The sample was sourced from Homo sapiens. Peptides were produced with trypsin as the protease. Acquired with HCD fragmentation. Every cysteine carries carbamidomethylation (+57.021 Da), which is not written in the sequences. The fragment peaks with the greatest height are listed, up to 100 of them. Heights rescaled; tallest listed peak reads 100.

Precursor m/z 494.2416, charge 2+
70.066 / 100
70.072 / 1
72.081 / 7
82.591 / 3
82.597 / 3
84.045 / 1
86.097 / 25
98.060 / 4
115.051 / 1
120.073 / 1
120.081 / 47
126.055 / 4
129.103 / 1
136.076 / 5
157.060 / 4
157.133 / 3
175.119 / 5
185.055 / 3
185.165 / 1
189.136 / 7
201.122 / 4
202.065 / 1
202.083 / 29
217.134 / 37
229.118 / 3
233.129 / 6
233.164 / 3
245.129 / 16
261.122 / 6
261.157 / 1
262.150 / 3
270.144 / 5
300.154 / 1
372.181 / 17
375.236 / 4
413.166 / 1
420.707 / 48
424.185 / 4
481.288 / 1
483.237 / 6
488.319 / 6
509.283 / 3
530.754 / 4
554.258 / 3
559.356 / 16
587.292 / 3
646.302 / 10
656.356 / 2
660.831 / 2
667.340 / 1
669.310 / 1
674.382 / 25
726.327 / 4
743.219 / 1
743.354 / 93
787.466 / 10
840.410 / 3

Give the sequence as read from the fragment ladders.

The 2+ precursor ion, m/z 494.2416, has neutral mass 986.469 Da.

y ladder (C-terminus first), start = water + proton (19.018):
y ion 189.136: +170.118 = a gap consistent with A + V, or G + L/I
y ion 483.237: +294.101 = a gap consistent with F + M(+15.99), or M + Y
y ion 646.302: +163.065 = Y
y ion 743.354: +97.052 = P
y ion 840.410: +97.056 = P
Last y -> MH+ (whole peptide): 147.07 = F

Partial sequence: FPPY<294.101><170.118>.

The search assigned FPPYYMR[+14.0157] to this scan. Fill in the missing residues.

- YM: calculated 294.104, observed 294.101
- R[+14.0157]: calculated 170.117, observed 170.118
Its calculated mass is 986.468 Da, and the precursor gives 986.469.

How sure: 0.99
Peak annotations: immonium P = 70.066, y5 = 743.354, y6++ = 420.707, immonium F = 120.081, a2 = 217.134, y5++ = 372.181, b2 = 245.129, y4 = 646.302, y1 = 189.136, y3 = 483.237, internal-PY-CO = 233.129, internal-PY = 261.122, immonium Y = 136.076, y5-NH3 = 726.327, internal-PYY = 424.185, y6 = 840.410